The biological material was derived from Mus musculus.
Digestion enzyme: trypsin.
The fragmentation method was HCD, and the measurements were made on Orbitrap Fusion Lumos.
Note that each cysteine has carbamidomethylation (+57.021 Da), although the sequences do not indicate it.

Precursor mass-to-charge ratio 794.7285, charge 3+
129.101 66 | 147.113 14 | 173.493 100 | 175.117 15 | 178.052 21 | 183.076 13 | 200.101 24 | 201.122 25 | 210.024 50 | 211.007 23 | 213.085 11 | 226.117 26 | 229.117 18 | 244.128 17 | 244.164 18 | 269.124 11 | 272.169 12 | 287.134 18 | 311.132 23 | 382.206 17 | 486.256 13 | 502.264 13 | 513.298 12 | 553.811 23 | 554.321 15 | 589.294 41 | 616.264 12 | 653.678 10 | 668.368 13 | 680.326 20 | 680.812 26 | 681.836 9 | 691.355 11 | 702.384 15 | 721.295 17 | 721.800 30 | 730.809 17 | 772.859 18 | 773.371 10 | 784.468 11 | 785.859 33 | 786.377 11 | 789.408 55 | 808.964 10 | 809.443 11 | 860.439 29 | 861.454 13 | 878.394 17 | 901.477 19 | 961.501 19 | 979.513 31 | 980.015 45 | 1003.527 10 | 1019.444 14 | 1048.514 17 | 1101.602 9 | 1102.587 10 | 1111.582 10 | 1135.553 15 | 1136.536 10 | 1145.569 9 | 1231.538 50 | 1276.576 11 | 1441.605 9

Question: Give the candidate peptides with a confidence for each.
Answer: AQSLIDLGSSSSTSSTASLSGNSPK
Estimated probability: 99%

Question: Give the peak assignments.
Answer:
129.101  y1-18
147.113  y1
183.076  b2-17
200.101  b2
244.164  y2
269.124  b3-18
287.134  b3
382.206  b4-18
502.264  y5
513.298  b5
589.294  y6
702.384  y7
789.408  y8
860.439  y9
961.501  y10
1048.514  y11
1135.553  y12